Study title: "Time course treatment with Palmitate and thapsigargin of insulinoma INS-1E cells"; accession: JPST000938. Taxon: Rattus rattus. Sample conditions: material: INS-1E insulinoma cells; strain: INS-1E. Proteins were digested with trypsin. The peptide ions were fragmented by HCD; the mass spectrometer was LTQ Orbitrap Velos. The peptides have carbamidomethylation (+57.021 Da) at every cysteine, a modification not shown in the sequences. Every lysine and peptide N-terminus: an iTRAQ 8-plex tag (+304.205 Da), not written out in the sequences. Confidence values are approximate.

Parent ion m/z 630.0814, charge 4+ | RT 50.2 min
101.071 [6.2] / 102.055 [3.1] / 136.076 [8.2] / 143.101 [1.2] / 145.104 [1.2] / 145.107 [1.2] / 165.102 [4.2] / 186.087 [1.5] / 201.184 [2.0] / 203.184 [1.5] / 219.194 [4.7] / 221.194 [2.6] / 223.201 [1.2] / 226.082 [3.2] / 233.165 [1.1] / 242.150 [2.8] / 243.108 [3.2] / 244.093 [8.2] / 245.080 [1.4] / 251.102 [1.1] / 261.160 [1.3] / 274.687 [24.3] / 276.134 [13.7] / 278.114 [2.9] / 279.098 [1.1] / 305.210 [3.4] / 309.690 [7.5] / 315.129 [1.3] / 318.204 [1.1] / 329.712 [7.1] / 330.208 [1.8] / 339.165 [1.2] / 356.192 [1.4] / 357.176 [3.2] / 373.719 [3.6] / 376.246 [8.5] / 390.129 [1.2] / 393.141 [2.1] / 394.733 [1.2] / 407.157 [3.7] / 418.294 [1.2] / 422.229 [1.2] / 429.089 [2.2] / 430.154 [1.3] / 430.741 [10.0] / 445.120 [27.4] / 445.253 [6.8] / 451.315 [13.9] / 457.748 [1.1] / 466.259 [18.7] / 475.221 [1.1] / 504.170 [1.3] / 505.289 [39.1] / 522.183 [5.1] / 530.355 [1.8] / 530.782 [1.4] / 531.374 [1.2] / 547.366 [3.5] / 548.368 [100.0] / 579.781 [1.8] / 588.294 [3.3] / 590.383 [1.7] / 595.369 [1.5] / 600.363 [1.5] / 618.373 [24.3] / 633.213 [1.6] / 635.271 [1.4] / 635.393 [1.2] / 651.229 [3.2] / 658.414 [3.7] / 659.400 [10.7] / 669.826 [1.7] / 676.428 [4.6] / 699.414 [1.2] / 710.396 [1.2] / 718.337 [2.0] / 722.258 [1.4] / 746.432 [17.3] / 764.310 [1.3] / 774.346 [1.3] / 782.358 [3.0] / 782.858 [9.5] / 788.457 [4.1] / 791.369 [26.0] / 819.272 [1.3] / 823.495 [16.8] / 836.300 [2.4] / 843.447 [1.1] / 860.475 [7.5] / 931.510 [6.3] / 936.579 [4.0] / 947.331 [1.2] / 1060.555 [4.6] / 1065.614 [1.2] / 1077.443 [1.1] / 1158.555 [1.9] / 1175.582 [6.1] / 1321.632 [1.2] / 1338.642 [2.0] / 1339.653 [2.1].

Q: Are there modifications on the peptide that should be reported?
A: No reportable modification.

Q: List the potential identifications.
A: AEIQNAEDYNEIFQPK
Confidence: 99%

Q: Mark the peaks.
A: y(2) at 548.368, b(2) at 505.289, y(2)^2 at 274.687, b(3) at 618.373, b(4) at 746.432, y(4) at 823.495, y(1) at 451.315, int(FQ) at 276.134, y(3)-NH3 at 659.400, b(1) at 376.246, imm Y at 136.076, int(NE) at 244.093, b(5) at 860.475, b(6) at 931.510, imm Q at 101.071, b(8) at 1175.582, int(EDYN) at 522.183, b(7) at 1060.555, y(3) at 676.428, y(5) at 936.579, y(3)-H2O at 658.414, int(YNE) at 407.157, cleaved tag at 305.210, int(NE-H2O) at 226.082, int(QN) at 243.108, int(NEI) at 357.176, imm E at 102.055, int(YN) at 278.114, int(IQ) at 242.150, int(DYN) at 393.141, b(9) isotope at 1339.653, b(9) at 1338.642, b(8)-NH3 at 1158.555, y(3)-NH3^2 at 330.208, y(2)-H2O at 530.355, a(3) at 590.383, b(3)-H2O at 600.363, int(NA) at 186.087, int(ED) at 245.080, int(IQN) at 356.192, int(IF) at 261.160, int(NAE) at 315.129, int(NAED) at 430.154, y(6) at 1065.614, int(NEI-H2O) at 339.165, int(IF-CO) at 233.165, int(DY-CO) at 251.102, b(5)-NH3 at 843.447, int(DY) at 279.098

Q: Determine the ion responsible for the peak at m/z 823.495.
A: The ion y(4) accounts for m/z 823.495: the last 4 residues (FQPK), charge 1+.

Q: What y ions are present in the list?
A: y1, y2, y3, y4, y5 and y6.